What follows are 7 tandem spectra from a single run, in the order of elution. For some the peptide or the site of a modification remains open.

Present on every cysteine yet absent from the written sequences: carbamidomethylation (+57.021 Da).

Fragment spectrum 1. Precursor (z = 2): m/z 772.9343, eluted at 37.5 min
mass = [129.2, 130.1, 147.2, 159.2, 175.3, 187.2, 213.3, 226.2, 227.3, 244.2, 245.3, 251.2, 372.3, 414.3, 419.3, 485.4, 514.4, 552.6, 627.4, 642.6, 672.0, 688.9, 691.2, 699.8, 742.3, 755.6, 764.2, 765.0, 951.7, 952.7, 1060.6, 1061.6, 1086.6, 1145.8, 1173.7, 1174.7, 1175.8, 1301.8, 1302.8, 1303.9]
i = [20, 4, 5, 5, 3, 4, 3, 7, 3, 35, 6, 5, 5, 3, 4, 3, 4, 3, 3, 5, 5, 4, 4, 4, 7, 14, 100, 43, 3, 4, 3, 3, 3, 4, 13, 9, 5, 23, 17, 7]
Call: (+42.01)-YGRPLLGCTIKPK, probability 55%
Annotated peaks:
| m/z | ion |
|---|---|
| 764.2 | prec-H2O++ |
| 244.2 | y2 |
| 1301.8 | b11 |
| 129.2 | y1-H2O |
| 1302.8 | b11 iso1 |
| 1173.7 | b10 |
| 1174.7 | b10 iso1 |
| 226.2 | y2-H2O |
| 372.3 | y3 |
| 147.2 | y1 |
| 1145.8 | a10 |
| 419.3 | b3 |
| 1060.6 | b9 |
| 485.4 | y4 |

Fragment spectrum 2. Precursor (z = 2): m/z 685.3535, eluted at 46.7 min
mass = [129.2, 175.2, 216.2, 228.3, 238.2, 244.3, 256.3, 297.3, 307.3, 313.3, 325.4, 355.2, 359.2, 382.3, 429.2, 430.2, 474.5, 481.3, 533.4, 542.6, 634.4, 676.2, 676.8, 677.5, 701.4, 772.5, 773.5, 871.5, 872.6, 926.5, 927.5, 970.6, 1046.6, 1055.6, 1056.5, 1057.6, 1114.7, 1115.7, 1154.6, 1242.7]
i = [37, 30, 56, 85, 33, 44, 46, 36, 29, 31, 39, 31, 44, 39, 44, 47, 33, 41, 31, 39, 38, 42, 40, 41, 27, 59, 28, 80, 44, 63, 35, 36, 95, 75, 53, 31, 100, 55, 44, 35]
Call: (+42.01)-NVGSVVAVDQDPK, probability 85%
Modifications: acetylation on the N-terminus
Error: +2.9 ppm
Annotated peaks:
| m/z | ion |
|---|---|
| 1114.7 | y11 |
| 228.3 | a2 |
| 871.5 | y8 |
| 772.5 | y7 |
| 1115.7 | y11 iso1 |
| 256.3 | b2 |
| 359.2 | y3 |
| 872.6 | y8 iso1 |
| 244.3 | y2 |
| 676.2 | prec-H2O++ |
| 481.3 | b5-H2O |
| 382.3 | b4-H2O |
| 129.2 | a1 or y1-H2O |
| 970.6 | y9 |
| 238.2 | b2-H2O |
| 1057.6 | y10 |
| 313.3 | b3 |
| 773.5 | y7 iso1 |
| 701.4 | y6 |

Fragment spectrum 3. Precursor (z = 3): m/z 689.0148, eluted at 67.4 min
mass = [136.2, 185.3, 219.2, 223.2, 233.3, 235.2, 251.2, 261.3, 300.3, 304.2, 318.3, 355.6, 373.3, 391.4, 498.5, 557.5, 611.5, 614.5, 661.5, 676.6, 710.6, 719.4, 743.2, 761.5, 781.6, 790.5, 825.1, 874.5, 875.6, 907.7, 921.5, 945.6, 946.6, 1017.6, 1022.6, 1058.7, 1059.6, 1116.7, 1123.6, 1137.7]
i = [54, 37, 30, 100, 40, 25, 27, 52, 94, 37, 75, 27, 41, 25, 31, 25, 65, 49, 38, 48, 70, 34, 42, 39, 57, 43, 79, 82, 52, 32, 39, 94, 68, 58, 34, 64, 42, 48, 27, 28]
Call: RLLDIVACTTCFGPSPEK isolated at M+1, probability 99%
Modifications: only the fixed ones
Annotated peaks:
| m/z | ion |
|---|---|
| 710.6 | b6 |
| 611.5 | b5 |
| 781.6 | b7 |
| 614.5 | y6 |
| 373.3 | y3 |
| 921.5 | y8 |
| 761.5 | y7 |
| 1022.6 | y9 |
| 498.5 | b4 |
| 1123.6 | y10 |
| 355.6 | b6++ |
| 391.4 | b7++ |
| 557.5 | y5 |

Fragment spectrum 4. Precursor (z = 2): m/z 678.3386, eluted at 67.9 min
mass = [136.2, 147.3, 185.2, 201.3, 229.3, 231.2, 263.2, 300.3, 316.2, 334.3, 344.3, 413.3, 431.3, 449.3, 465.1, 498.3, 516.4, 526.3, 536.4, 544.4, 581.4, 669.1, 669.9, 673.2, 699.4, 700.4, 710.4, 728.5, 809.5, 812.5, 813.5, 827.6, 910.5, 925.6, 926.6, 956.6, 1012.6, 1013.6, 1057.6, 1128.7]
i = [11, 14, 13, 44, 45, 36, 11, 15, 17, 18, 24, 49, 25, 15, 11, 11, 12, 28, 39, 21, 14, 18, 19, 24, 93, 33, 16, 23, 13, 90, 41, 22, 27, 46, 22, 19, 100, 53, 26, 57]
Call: N(+0.98)DISLLYSSGASK, probability 98%
Modifications: deamidation on N1
Error: +0.8 ppm
Annotated peaks:
| m/z | ion |
|---|---|
| 1012.6 | y10 |
| 699.4 | y7 |
| 812.5 | y8 |
| 1013.6 | y10 iso1 |
| 413.3 | b4-H2O |
| 925.6 | y9 |
| 813.5 | y8 iso1 |
| 536.4 | y6 |
| 231.2 | b2 |
| 700.4 | y7 iso1 |
| 526.3 | b5-H2O |
| 431.3 | b4 |
| 344.3 | b3 |
| 926.6 | y9 iso1 |
| 544.4 | b5 |
| 316.2 | a3 |
| 449.3 | y5 |
| 147.3 | y1 |
| 516.4 | a5 |
| 136.2 | Y immonium |

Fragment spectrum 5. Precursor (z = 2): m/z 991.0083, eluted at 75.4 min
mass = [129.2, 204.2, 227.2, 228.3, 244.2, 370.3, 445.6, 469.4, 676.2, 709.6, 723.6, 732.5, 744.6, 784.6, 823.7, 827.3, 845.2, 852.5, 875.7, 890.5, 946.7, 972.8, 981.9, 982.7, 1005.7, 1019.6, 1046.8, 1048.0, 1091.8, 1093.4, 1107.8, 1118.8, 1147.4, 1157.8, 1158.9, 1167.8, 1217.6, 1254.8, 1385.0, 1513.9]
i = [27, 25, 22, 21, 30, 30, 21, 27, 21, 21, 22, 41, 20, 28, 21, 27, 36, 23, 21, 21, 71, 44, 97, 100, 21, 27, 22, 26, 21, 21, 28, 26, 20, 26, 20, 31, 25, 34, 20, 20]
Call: (+42.01)-KAQVEEFYVITWNSPK, probability 55%
Annotated peaks:
| m/z | ion |
|---|---|
| 981.9 | prec-H2O++ |
| 732.5 | y6 |
| 845.2 | y7 |
| 1254.8 | y10 |
| 244.2 | y2 |
| 370.3 | b3 |
| 1107.8 | y9 |
| 129.2 | y1-H2O |
| 1019.6 | b8-H2O |
| 469.4 | b4 |
| 1118.8 | b9-H2O |
| 227.2 | y2-NH3 |
| 676.2 | b11++ |
| 445.6 | y4 |
| 709.6 | b6-H2O |

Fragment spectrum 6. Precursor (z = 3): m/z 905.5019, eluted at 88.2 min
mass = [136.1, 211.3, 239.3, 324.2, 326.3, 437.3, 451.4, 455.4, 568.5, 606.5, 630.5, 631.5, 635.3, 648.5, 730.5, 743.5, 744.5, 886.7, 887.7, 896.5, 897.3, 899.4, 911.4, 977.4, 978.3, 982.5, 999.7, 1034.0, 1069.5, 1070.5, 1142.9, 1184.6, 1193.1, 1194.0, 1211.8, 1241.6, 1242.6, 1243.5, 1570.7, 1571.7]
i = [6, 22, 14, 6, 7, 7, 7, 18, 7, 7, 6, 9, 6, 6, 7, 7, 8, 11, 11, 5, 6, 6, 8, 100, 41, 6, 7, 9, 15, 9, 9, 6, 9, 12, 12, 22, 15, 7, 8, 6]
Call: NTITFALPPQ(+0.98)KPGSYVLGVVTGQIGR, probability 70%
Annotated peaks:
| m/z | ion |
|---|---|
| 977.4 | y19++ |
| 455.4 | y4-H2O |
| 1069.5 | y21++ |
| 1194.0 | y23++ |
| 886.7 | y9 |
| 1034.0 | b20-H2O++ or y20++ |
| 631.5 | y6 |
| 744.5 | b7-NH3 |
| 999.7 | y10 |
| 730.5 | y7 |
| 136.1 | Y immonium |
| 630.5 | b6-H2O |
| 648.5 | b6 |

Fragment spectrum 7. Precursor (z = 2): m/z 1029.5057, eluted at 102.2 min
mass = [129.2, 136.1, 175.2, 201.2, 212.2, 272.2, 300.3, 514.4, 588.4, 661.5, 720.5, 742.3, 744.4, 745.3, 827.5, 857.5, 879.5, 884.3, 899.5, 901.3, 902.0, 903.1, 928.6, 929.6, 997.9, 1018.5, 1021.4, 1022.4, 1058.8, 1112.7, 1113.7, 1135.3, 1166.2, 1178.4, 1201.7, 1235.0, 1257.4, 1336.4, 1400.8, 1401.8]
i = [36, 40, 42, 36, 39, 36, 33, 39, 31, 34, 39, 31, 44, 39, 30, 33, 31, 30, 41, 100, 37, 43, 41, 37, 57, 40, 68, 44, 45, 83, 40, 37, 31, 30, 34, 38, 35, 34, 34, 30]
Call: SGIPNFCAVALALN(+0.98)DFGYK, probability 75%
Annotated peaks:
| m/z | ion |
|---|---|
| 901.3 | y16++ |
| 1112.7 | y10 |
| 744.4 | y6 |
| 928.6 | y8 |
| 1113.7 | y10 iso1 |
| 136.1 | Y immonium |
| 514.4 | y4 |
| 129.2 | y1-H2O |
| 1201.7 | b12 |
| 857.5 | y7 |

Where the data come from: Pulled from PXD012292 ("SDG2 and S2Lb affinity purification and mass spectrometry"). Sample origin: Arabidopsis thaliana. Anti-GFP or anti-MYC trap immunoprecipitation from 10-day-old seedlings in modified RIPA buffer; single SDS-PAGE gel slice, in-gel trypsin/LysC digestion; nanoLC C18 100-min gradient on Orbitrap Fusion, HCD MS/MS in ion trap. The digestion used trypsin. The experiment used Orbitrap Fusion as its mass spectrometer. Low-resolution MS/MS; allow 0.5 m/z on fragment masses.